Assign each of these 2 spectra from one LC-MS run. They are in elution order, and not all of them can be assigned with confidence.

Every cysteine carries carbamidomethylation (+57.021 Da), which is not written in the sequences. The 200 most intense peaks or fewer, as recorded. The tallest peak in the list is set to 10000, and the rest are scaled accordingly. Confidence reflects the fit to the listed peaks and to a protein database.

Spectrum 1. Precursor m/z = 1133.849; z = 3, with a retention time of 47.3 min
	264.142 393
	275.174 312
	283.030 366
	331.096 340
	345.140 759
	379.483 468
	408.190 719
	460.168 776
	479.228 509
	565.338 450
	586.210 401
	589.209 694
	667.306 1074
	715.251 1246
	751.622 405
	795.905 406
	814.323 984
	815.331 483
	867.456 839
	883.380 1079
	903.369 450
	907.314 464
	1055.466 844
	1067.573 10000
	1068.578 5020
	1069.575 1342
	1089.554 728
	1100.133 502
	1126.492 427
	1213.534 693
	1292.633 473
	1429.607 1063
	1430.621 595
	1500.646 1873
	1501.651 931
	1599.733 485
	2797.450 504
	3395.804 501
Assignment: unassigned
Observed mass: 3398.525 Da

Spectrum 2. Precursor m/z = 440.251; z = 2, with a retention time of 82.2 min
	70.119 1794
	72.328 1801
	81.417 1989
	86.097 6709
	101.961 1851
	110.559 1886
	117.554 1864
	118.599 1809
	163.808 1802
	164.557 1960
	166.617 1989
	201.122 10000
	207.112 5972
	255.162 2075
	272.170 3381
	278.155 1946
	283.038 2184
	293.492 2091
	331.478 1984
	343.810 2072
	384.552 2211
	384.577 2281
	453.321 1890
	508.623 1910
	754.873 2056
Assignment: not identified
Observed mass: 878.487 Da

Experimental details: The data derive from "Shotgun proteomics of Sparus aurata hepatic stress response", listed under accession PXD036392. Sampled organism(s): Sparus aurata. Sample details: material: liver; trial: net handling; time: 45 days. Protein digestion was performed with trypsin. Mass spectrometer used: Q Exactive.